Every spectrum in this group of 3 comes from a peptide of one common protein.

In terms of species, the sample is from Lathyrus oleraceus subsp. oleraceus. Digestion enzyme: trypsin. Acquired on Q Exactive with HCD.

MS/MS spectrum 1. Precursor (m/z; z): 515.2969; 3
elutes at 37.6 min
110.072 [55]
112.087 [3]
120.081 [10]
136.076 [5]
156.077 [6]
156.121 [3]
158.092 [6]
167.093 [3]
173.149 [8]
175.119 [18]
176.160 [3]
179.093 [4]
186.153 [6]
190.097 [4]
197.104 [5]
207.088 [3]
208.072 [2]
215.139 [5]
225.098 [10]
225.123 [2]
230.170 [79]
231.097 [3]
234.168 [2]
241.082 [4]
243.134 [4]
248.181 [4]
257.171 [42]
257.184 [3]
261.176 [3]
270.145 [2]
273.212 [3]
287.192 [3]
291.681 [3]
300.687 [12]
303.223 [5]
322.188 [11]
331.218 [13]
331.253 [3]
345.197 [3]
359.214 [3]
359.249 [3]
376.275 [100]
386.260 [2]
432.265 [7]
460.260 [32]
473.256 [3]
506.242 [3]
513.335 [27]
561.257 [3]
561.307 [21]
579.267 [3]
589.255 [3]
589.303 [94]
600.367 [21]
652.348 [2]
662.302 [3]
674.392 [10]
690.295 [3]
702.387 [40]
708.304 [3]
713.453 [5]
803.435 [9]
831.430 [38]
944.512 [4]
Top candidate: [TMT6plex]-TEELELSHK[TMT6plex] (almost certain)
Peak annotations:
110.072	immonium H
197.104	internal-SH-CO
207.088	internal-SH-H2O
215.139	internal-EL-CO
225.098	internal-SH
225.123	internal-EL-H2O
230.170	whole tag
243.134	internal-EL
257.171	y2^2
291.681	y3-H2O^2
300.687	y3^2
303.223	a1
331.218	b1
359.249	y1-NH3
376.275	y1
432.265	a2
460.260	b2
513.335	y2
561.307	a3
589.303	b3
600.367	y3
674.392	a4
702.387	b4
713.453	y4
803.435	a5
831.430	b5
944.512	b6

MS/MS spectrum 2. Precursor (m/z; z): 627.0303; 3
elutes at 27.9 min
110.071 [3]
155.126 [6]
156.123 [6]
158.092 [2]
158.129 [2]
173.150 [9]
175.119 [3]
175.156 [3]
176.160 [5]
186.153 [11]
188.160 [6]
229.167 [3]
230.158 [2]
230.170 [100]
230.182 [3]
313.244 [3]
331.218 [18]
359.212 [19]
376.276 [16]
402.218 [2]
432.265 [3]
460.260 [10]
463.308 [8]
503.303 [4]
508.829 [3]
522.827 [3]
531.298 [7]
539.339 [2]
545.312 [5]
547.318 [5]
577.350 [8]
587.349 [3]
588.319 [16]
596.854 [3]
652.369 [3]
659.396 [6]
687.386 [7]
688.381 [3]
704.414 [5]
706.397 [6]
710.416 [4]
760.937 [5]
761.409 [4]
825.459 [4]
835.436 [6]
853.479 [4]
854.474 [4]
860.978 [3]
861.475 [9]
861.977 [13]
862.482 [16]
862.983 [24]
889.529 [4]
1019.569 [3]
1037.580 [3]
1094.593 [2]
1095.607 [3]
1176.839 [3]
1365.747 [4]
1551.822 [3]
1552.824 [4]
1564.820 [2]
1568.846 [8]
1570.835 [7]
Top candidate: [TMT6plex]-ETAGVK[TMT6plex]EENSK[TMT6plex] (almost certain)
Peak annotations:
230.170	whole tag
331.218	a1
359.212	b1
376.276	y1
432.265	a2
460.260	b2
463.308	y2
503.303	a3
522.827	b6^2
531.298	b3
577.350	y3
587.349	b7^2
588.319	b4
596.854	y6^2
659.396	a5
687.386	b5
688.381	y4-H2O
706.397	y4
710.416	y9^2
760.937	y10^2
835.436	y5

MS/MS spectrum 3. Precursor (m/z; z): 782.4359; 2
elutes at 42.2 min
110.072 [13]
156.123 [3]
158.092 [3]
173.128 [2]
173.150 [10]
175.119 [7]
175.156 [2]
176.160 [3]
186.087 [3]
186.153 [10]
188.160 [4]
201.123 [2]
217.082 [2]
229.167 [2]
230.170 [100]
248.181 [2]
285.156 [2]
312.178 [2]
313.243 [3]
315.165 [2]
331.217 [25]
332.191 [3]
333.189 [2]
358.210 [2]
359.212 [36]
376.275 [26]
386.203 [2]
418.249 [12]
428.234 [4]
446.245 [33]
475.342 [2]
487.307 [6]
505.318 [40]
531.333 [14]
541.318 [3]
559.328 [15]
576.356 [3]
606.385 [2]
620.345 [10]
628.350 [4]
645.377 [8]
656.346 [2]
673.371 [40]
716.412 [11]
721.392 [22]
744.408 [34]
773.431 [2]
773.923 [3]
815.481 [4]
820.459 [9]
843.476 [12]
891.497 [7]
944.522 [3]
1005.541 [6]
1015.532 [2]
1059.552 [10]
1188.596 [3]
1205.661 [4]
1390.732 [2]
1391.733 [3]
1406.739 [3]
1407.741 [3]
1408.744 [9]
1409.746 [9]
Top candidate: [TMT6plex]-ESLNAVTDEK[TMT6plex] (almost certain)
Peak annotations:
158.092	internal-NA-CO
173.128	internal-SL-CO
186.087	internal-NA
201.123	internal-SL
217.082	internal-TD
230.170	whole tag
285.156	internal-NAV
315.165	internal-SLN
331.217	a1
359.212	b1
376.275	y1
386.203	internal-SLNA
418.249	a2
428.234	b2-H2O
446.245	b2
487.307	y2-H2O
505.318	y2
531.333	a3
541.318	b3-H2O
559.328	b3
620.345	y3
645.377	a4
656.346	b4-NH3
673.371	b4
716.412	a5
721.392	y4
744.408	b5
773.431	prec-H2O^2
773.923	prec-NH3^2
815.481	a6
820.459	y5
843.476	b6
891.497	y6
944.522	b7
1005.541	y7
1059.552	b8
1188.596	b9
1205.661	y9

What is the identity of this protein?
Uncharacterized protein (KIW84_074098, A0A9D4VSV0, Pisum sativum).

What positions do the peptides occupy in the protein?
TEELELSHK (132-140), ESLNAVTDEK (700-709), ETAGVKEENSK (1027-1037).

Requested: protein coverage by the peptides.
Of the 1360 residues in the protein, the peptides cover 30, or 2%.